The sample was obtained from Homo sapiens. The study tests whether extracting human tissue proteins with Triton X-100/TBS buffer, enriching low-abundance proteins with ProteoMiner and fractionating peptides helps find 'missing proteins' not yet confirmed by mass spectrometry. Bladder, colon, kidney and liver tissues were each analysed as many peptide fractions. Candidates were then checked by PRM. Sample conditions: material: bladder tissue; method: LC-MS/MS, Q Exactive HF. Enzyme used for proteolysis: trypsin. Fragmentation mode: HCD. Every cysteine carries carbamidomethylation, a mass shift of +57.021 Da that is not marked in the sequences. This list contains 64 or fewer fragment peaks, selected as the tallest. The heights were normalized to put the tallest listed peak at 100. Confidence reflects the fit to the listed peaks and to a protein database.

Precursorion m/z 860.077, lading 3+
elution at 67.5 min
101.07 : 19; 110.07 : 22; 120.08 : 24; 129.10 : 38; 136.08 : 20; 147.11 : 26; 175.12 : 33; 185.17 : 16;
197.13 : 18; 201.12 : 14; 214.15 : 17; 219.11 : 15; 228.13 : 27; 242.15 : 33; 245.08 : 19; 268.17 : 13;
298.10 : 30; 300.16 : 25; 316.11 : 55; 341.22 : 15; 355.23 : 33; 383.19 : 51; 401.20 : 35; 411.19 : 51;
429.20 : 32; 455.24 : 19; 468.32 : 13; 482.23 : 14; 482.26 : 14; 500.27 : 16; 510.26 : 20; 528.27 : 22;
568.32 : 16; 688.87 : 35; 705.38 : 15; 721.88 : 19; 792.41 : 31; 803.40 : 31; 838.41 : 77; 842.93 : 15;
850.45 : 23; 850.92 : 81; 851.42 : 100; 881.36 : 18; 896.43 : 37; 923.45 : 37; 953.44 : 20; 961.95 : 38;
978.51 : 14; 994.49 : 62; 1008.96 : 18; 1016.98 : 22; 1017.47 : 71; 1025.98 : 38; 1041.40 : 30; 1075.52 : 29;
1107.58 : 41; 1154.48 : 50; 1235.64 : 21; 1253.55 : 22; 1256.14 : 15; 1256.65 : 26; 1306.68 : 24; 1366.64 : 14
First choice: EN(deam)ALVQMADGNQAQLAMSHLNGHK
Chance of being right: 0.99
PTMs: deamidation on N2
Molecular formula: C106H172N34O37S2
Calculated monoisotopic mass: 2577.2064 Da
Matched intensity: 56%
Species: Homo sapiens
Neutral mass: 2577.209 Da
Order taken from the database: E1-N2, A8-D9, G10-Q12, N21-H23
Identified fragments:
  147.11 y1
  455.24 y4
  568.32 y5
  705.38 y6
  792.41 y7
  923.45 y8
  994.49 y9
  1107.58 y10
  1235.64 y11
  1306.68 y12
  803.40 y15(2+)
  896.43 y17(2+)
  961.95 y18(2+)
  1025.98 y19(2+)
  1075.52 y20(2+)
  245.08 b2
  316.11 b3
  429.20 b4
  528.27 b5
  129.10 y1-18
  953.44 y18-17(2+)
  1016.98 y19-18(2+)
  1017.47 y19-17(2+)
  298.10 b3-18
  411.19 b4-18
  510.26 b5-18
  401.20 a4
  500.27 a5
  214.15 int. QL-28
  228.13 int. VQ
  242.15 int. QL
  300.16 int. N(deam)AL
  341.22 int. LVQ
  101.07 immonium Q
  110.07 immonium H